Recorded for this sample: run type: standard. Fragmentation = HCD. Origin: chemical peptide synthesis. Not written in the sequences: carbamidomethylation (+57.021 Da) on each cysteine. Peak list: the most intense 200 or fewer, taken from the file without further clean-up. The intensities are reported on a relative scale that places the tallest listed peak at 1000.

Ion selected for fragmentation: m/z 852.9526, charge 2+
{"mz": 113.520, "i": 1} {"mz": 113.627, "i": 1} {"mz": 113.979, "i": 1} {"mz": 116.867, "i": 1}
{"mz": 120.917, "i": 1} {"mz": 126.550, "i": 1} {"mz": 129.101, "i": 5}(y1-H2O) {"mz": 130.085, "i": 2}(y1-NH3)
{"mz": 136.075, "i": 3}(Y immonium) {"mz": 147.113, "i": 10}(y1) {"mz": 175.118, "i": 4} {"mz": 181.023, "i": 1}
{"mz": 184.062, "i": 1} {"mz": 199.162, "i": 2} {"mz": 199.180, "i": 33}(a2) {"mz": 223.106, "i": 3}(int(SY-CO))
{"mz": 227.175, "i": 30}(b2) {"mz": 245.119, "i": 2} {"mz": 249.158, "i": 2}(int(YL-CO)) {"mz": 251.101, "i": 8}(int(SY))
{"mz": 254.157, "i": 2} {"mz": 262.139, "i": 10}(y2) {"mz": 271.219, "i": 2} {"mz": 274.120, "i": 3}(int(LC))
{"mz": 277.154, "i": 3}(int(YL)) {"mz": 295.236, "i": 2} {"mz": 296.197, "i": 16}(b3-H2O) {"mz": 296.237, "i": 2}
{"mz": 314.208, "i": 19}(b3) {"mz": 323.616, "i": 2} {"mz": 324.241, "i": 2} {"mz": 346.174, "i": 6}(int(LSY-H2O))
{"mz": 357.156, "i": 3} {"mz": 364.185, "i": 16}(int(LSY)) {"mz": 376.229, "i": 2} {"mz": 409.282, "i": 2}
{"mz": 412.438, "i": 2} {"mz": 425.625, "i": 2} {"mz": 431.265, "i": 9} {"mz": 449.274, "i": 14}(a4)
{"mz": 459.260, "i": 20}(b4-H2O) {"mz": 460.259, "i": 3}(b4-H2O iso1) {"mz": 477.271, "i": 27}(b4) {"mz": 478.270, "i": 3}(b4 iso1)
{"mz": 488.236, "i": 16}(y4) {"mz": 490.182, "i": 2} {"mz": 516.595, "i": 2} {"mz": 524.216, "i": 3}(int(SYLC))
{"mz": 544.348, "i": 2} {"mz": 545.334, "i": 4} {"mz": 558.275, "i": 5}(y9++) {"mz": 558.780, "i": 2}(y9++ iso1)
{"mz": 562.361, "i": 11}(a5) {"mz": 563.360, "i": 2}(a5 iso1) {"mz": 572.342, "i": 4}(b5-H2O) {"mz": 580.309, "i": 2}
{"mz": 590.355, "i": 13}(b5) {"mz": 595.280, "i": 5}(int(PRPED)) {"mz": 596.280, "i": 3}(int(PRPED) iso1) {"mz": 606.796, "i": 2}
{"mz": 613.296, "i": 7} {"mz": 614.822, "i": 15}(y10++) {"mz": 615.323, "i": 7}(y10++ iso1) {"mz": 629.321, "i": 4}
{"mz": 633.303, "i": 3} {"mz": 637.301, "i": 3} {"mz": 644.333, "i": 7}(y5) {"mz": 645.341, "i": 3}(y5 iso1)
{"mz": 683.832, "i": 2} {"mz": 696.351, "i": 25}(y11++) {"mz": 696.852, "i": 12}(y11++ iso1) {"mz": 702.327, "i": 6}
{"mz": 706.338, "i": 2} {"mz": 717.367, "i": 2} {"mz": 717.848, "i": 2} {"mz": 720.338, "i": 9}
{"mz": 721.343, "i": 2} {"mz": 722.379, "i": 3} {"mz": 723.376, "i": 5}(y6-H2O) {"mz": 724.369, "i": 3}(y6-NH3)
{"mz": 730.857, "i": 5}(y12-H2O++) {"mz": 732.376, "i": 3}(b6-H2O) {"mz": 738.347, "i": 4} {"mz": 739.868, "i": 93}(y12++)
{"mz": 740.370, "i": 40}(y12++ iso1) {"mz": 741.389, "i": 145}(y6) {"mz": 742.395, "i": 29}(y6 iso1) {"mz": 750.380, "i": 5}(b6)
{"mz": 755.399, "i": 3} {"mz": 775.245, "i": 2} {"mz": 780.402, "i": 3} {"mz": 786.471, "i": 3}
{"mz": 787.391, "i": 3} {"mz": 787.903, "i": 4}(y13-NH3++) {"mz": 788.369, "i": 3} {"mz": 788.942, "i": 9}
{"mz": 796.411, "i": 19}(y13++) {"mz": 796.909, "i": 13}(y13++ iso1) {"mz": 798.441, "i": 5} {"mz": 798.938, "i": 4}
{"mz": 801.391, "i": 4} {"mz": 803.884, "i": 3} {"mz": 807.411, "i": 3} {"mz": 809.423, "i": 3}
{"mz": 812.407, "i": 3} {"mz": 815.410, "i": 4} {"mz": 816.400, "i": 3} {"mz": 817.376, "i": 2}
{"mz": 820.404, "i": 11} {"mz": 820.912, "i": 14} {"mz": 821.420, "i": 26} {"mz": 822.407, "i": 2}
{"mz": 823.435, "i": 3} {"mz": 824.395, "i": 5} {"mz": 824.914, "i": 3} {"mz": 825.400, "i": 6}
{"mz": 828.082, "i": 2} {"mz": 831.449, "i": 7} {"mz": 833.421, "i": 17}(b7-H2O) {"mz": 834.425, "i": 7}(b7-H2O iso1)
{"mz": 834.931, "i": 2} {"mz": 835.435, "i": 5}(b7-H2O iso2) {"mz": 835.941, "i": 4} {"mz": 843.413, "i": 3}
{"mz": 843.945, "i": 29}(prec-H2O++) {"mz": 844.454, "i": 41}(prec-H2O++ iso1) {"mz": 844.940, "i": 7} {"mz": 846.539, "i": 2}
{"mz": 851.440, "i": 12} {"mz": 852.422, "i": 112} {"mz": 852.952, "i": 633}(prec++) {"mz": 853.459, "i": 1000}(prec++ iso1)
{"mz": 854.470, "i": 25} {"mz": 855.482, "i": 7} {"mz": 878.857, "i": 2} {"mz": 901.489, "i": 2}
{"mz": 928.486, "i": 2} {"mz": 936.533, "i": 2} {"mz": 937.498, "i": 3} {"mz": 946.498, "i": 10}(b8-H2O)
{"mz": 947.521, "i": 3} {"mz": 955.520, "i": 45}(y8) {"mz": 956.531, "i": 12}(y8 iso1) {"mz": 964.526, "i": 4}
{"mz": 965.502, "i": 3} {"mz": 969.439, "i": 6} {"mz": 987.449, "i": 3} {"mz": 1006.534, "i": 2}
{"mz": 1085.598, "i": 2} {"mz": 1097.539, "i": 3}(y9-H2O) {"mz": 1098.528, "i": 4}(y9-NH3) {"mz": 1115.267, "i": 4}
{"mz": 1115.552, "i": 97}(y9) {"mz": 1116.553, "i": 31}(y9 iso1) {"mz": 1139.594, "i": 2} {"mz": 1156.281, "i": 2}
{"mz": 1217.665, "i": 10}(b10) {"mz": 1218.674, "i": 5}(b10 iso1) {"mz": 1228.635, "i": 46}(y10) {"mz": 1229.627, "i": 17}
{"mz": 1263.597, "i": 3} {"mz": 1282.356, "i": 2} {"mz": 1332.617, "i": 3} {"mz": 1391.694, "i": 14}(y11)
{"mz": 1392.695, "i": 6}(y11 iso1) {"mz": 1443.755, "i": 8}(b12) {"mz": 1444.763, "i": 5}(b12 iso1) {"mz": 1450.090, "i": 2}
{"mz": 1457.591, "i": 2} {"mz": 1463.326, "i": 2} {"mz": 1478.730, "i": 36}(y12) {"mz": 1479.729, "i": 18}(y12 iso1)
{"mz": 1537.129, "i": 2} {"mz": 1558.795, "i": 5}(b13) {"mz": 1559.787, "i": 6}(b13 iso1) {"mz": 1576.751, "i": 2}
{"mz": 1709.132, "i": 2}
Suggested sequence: LLSYLCTIPRPEDK
Match confidence: firm
Molecular formula: C76H125N19O23S; Calculated mass: 1703.8916 Da; Mass error: -0.6 ppm; Explained intensity: 85%; Backbone bonds with an ion: 11 of 13; Measured neutral mass: 1703.891 Da; Residues the ladder does not order: T7-I8, P11-E12